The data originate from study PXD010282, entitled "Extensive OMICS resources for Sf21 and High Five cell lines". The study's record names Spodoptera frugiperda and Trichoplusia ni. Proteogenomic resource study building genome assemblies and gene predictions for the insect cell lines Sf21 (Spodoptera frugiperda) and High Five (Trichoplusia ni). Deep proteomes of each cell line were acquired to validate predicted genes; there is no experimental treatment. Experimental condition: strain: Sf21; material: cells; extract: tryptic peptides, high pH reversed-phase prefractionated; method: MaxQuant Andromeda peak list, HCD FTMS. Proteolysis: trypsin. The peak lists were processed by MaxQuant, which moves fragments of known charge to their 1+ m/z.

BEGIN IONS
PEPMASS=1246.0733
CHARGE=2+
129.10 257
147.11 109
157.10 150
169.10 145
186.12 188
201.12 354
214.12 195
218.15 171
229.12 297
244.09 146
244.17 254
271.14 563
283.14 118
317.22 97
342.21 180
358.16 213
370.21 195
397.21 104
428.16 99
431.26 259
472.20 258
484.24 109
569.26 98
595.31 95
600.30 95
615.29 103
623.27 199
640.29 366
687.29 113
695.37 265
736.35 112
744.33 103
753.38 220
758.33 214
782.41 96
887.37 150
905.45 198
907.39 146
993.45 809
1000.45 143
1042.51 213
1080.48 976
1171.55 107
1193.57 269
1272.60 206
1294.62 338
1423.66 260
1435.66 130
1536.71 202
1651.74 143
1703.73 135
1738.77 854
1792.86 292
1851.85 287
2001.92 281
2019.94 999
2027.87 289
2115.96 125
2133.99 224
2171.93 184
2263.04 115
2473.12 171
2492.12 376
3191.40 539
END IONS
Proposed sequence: DIENPAISDTYTEHSC[Carbamidomethyl]QVNVAK 0.99
Formula: C104H163N29O40S; Explained intensity: 50%; Backbone bonds with an ion: 17 of 21; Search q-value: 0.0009; Observed mass: 2490.132 Da; Stretches of unproven order: D1-I2, S15-V18
Peaks accounted for: 129.10 = y1-18; 147.11 = y1; 169.10 = int(PA); 186.12 = int(VN-28); 201.12 = a2; 214.12 = int(VN); 218.15 = y2; 229.12 = b2; 244.09 = int(EN); 283.14 = int(NPA); 317.22 = y3; 358.16 = b3; 431.26 = y4; 472.20 = b4; 484.24 = int(PAISD); 569.26 = b5; 623.27 = b6-17; 640.29 = b6; 736.35 = b7-17; 753.38 = b7; 905.45 = y8; 1042.51 = y9; 1171.55 = y10; 1272.60 = y11; 1435.66 = y12; 1536.71 = y13; 1651.74 = y14; 1738.77 = y15; 1851.85 = y16; 2001.92 = y18-18; 2019.94 = y18; 2133.99 = y19; 2263.04 = y20